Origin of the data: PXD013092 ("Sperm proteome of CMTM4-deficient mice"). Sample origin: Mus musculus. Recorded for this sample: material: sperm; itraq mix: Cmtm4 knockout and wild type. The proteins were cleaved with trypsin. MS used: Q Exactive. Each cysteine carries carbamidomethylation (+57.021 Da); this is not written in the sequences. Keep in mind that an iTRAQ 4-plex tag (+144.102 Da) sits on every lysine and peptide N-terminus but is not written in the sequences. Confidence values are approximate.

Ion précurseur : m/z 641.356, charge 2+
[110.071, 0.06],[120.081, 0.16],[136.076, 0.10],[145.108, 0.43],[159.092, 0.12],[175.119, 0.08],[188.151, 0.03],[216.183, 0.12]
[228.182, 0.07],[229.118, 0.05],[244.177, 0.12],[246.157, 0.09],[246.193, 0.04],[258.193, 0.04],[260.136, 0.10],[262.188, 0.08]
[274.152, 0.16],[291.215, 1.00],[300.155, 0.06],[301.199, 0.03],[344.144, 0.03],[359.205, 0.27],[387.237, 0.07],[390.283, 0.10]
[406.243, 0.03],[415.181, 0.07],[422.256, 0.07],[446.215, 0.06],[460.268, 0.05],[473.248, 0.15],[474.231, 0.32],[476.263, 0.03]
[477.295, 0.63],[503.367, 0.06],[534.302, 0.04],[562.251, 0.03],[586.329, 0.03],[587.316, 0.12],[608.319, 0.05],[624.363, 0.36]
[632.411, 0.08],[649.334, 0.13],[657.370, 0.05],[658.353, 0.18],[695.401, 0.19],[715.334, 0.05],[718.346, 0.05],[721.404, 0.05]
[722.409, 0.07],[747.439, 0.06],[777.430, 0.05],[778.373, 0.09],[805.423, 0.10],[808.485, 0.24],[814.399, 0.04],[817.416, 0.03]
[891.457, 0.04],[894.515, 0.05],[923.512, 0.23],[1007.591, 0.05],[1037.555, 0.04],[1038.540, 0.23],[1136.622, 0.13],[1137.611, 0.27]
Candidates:
1) VN(+0.98)DLAFWK, probability 0.99
Elemental formula: C56[13C]6H92N12[15N]2O15
Calculated monoisotopic mass: 1280.7009 Da
Cleavages seen: 7 of 7
Protein: Tektin-3 (Tekt3, Q6X6Z7)
Residues: 150-157
Measured neutral mass: 1280.697 Da
Fragment assignments: 120.081 immonium F; 145.108 cleaved tag; 159.092 immonium W; 216.183 a1+; 229.118 int. DL; 244.177 b1+; 291.215 y1+; 300.155 int. DLA; 344.144 int. N(+0.98)DL; 359.205 b2+; 415.181 int. N(+0.98)DLA; 460.268 y2-NH3+; 474.231 b3+; 477.295 y2+; 587.316 b4+; 624.363 y3+; 658.353 b5+; 695.401 y4+; 777.430 a6+; 805.423 b6+; 808.485 y5+; 923.512 y6+; 1038.540 y7+